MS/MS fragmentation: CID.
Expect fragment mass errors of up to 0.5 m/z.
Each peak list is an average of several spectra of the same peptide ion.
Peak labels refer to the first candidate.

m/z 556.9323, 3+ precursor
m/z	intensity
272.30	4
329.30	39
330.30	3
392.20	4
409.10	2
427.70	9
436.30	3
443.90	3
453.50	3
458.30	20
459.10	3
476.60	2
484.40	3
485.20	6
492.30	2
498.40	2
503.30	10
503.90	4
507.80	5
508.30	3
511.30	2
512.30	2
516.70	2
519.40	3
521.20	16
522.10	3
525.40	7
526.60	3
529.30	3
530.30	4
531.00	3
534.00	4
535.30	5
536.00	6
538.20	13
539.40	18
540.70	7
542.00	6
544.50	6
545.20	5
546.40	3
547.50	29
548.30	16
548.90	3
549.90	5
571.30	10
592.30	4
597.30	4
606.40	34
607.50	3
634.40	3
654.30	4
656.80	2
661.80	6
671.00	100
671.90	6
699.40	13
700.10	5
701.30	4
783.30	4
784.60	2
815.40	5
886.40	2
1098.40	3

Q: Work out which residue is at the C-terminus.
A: Arginine [R].

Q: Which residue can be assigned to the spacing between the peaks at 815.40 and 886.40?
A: With a residue mass of 71.04, alanine (A) matches the gap of 71.00.

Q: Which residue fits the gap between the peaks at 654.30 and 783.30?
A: The spacing of 129.00 matches glutamate (E), whose residue mass is 129.04.

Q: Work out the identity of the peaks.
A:
272.30,y2
329.30,y3
392.20,b7++
427.70,b8++
443.90,y8++
458.30,y4
459.10,y4 isotope
485.20,b9++
508.30,y9++
538.20,b5-NH3
571.30,y5
606.40,b11++
654.30,b6
671.00,b12++
699.40,b13++ or y13-H2O++
783.30,b7
815.40,y7
886.40,y8
1098.40,b10

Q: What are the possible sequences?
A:
* RPDDAVEADEIEGPR 0.99

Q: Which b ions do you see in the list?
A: b6, b7, b8, b9, b10, b11 and b12.

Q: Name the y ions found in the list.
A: y2, y3, y4, y5, y7, y8 and y9.